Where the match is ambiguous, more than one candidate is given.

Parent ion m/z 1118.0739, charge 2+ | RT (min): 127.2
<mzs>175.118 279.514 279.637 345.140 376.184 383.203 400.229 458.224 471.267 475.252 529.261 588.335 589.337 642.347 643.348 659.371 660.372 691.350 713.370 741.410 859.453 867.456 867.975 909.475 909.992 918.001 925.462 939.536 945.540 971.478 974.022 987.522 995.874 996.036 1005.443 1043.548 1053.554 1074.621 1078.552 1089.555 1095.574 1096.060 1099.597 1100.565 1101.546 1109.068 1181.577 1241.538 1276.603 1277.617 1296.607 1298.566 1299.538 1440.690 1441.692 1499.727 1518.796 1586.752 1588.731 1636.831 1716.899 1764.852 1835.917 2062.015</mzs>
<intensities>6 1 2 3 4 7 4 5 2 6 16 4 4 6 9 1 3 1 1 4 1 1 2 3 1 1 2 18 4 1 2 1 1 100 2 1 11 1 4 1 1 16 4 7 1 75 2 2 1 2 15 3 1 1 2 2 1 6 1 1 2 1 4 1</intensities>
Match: EDGVTPTPVREDILNQAPQR
Probability: 99%
Molecular formula: C94H155N29O34
Precursor error: +1.8 ppm
Backbone bonds with an ion: 11 of 19
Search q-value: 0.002
Residues whose order the peaks leave open: G3-V4, P6-E11, P18-Q19
Peak identities: 175.118 y1; 400.229 y3; 471.267 y4; 713.370 y6; 939.536 y8; 867.456 y15 2+; 918.001 y16 2+; 996.036 y18 2+; 1053.554 y19 2+; 1181.577 b11; 1296.607 b12; 1636.831 b15; 1764.852 b16; 1835.917 b17; 383.203 y3-NH3; 1518.796 y13-NH3; 1716.899 y15-NH3; 909.475 y16-NH3 2+; 987.522 y18-NH3 2+; 1109.068 precursor-H2O 2+

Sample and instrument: Recorded for this sample: organism: Synechococcus; treatment: cyanophage infection. Protease: trypsin. The spectra come from Q Exactive, and fragmentation was by HCD.